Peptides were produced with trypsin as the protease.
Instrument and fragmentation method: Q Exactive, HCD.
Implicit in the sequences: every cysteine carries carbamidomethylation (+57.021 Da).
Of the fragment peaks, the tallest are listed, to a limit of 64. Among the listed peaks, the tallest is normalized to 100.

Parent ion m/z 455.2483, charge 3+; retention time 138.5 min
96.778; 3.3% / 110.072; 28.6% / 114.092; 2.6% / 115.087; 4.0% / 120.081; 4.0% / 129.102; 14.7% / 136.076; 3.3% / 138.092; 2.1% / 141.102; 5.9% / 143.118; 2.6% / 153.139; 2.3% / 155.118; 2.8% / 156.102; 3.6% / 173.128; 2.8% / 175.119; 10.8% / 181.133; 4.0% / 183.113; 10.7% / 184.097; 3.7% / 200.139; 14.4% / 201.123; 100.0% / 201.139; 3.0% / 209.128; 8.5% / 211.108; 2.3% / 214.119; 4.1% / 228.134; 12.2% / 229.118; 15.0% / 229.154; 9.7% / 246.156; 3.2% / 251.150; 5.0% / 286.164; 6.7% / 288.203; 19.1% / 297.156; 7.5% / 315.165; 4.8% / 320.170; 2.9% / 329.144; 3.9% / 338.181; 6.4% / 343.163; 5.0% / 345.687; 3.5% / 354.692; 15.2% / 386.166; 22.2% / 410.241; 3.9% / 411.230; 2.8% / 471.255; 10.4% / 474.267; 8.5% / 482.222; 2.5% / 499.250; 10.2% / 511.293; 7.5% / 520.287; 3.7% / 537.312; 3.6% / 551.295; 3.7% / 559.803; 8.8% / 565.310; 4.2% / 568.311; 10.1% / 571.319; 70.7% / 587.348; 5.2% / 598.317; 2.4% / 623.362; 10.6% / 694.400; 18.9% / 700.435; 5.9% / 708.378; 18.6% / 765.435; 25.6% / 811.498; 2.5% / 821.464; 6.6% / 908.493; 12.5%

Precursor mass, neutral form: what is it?
First m/z − 1.00728, then × 3: 1362.723 Da.

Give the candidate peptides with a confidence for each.
- DLNLSLHPGELR (confidence 99%)

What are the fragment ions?
110.072 (immonium H); 175.119 (y1); 200.139 (int. LN-CO); 201.123 (a2); 209.128 (y3(2+)); 211.108 (b2-H2O); 228.134 (int. LN); 229.118 (b2); 251.150 (int. LH); 286.164 (y5(2+)); 288.203 (y2); 315.165 (a3); 320.170 (int. SLH-H2O); 338.181 (int. SLH); 343.163 (b3); 345.687 (y6-H2O(2+)); 354.692 (y6(2+)); 411.230 (y7(2+)); 474.267 (y4); 511.293 (y9(2+)); 559.803 (y10-NH3(2+)); 568.311 (y10(2+)); 571.319 (y5); 708.378 (y6); 821.464 (y7); 908.493 (y8)

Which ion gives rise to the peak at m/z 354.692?
Ion y6(2+) is the peak at m/z 354.692: the last 6 residues (HPGELR), charge 2+.

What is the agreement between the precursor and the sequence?
A theoretical m/z of 455.2491 puts the error at -1.8 ppm.

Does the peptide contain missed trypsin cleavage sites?
Zero missed sites.

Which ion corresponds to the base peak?
The ion observed at m/z 201.123 is a2. It represents the first 2 residues (DL), charge 1+, minus CO.